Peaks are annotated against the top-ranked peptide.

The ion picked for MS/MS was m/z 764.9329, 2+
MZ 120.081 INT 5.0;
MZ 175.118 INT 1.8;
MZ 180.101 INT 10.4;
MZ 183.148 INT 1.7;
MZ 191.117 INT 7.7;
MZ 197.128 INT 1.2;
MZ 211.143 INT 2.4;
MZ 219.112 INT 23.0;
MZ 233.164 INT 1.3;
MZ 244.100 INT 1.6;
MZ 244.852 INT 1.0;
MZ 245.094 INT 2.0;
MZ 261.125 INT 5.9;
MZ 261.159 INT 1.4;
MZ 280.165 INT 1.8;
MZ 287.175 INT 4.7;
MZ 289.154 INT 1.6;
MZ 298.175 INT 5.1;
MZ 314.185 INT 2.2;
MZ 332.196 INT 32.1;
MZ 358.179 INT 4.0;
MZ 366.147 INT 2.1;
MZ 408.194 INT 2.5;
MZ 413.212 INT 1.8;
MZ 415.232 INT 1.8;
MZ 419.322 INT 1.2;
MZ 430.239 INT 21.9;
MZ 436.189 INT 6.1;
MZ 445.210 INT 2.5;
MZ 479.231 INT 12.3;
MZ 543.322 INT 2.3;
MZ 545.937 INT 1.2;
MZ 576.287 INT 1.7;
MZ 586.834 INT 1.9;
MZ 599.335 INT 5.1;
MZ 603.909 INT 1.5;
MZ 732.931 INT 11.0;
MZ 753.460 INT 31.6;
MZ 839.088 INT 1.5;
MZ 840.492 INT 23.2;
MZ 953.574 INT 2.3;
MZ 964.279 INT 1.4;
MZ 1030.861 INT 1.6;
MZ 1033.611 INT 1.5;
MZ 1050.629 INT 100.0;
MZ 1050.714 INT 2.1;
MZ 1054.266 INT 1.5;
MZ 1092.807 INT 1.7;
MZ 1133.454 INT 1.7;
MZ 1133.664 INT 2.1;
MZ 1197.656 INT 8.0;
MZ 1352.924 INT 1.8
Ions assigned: 175.118 = y1, 430.239 = y4, 543.322 = y5, 753.460 = y7, 840.492 = y8, 953.574 = y9, 1050.629 = y10, 1197.656 = y11, 599.335 = y11++, 219.112 = b2, 332.196 = b3, 479.231 = b4, 576.287 = b5, 413.212 = y4-NH3, 1033.611 = y10-NH3, 1133.664 = y11-CH4SO, 314.185 = b3-H2O, 415.232 = b4-CH4SO, 191.117 = a2, 732.931 = parent-CH4SO++, 183.148 = internal PL-CO, 211.143 = internal PL, 233.164 = internal FI-CO, 245.094 = internal M(ox)P, 261.125 = internal IM(ox), 261.159 = internal FI, 280.165 = internal PLS-H2O, 298.175 = internal PLS, 358.179 = internal IM(ox)P, 408.194 = internal FIM(ox), 445.210 = internal M(ox)PLS, 120.081 = Imm-F
Leading candidate: AFIM(ox)PLSPILPASR
Estimated confidence: 99%
Calculated monoisotopic mass: 1527.8483 Da
Precursor error: +1.9 ppm
Matched intensity: 87%
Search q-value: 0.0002
From protein: Photosynthetic reaction center cytochrome c subunit (THSYN_31135, A0A2K8UIL7)
Position in protein: 294-307
Species: Candidatus Thiodictyon
Order not shown by the fragments: A1-F2, P8-I9, P11-S13

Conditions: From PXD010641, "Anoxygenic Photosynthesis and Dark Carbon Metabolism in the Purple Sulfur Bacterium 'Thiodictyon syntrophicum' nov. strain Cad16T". Species of origin: Candidatus Thiodictyon syntrophicum str. Cad16. Cleavage enzyme: trypsin. MS2 spectra: HCD, acquired on Q Exactive.